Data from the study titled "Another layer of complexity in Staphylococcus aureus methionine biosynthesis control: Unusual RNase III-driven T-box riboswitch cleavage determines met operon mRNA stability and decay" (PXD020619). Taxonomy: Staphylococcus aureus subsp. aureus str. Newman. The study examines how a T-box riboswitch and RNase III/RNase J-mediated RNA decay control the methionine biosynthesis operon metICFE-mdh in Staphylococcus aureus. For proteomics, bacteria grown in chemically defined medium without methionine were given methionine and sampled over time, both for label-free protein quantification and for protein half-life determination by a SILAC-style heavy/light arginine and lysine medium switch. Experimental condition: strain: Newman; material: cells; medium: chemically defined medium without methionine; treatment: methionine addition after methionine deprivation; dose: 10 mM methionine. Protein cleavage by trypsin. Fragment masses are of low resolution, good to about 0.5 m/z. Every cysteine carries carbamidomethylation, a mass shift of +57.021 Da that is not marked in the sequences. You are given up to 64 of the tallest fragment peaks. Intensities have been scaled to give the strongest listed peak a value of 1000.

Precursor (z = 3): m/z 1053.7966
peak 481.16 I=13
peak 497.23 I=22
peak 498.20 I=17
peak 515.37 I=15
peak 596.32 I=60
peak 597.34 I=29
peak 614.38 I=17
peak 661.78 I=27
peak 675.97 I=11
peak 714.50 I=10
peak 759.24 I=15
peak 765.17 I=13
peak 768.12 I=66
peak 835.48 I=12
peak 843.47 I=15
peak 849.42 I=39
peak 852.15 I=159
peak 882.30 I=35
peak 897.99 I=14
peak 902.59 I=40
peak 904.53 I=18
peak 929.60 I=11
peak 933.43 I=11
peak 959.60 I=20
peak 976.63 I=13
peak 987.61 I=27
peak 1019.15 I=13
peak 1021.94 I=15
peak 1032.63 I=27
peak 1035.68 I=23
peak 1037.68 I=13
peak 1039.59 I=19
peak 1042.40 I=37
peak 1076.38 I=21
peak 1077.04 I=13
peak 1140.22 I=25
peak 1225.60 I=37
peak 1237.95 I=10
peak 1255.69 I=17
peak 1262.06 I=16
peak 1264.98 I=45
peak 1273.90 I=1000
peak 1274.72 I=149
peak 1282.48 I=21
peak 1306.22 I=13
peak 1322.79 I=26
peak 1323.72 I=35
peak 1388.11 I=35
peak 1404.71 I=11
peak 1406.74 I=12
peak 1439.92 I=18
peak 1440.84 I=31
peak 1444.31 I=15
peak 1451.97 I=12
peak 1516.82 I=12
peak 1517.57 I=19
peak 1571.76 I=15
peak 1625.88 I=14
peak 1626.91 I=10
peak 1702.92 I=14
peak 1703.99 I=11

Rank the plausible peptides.
QEQEVPGLQSEMTPAPDCGETSYQGHQR
How sure: 99%

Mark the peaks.
661.78  y11++
849.42  y23+++
852.15  y15++
902.59  y16++
1032.63  y18++
1076.38  y19++
1140.22  y20++
1225.60  b11
1273.90  y23++
1388.11  y25++

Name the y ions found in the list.
y11, y15, y16, y18, y19, y20, y23 and y25.

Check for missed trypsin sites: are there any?
Zero missed sites.